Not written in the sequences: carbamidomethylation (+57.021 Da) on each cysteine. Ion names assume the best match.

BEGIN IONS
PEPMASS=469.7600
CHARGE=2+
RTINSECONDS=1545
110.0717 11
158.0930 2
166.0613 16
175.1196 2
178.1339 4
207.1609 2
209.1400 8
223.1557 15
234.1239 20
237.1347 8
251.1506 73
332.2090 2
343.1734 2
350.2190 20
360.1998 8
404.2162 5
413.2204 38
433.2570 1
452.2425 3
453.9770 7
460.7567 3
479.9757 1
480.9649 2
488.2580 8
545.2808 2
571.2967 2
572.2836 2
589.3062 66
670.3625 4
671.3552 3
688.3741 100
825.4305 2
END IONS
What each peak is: y1+ (175.1196) | y4+ (360.1998) | y5+ (488.2580) | y6+ (589.3062) | y7+ (688.3741) | y8+ (825.4305) | y8++ (413.2204) | b2+ (251.1506) | b3+ (350.2190) | y1-NH3+ (158.0930) | y4-NH3+ (343.1734) | y6-H2O+ (571.2967) | y6-NH3+ (572.2836) | y7-H2O+ (670.3625) | y8-H2O++ (404.2162) | b3-H2O+ (332.2090) | b4-H2O+ (433.2570) | a2+ (223.1557) | prec-H2O++ (460.7567) | internal-HV-CO (209.1400) | internal-HV (237.1347) | imm. H (110.0717)
Suggested sequence: LHVTQGAGR
Posterior probability: 0.90
Mods: none
Error: -4.2 ppm
Explained intensity: 86%
Backbone bonds with an ion: 6 of 8
From protein: Dihydropyrimidinase-related protein 3 (DPYSL3, Q14195)
Protein positions: 459-467
Precursor neutral mass: 937.505 Da

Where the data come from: The sample was taken from Homo sapiens. Fragmented using HCD.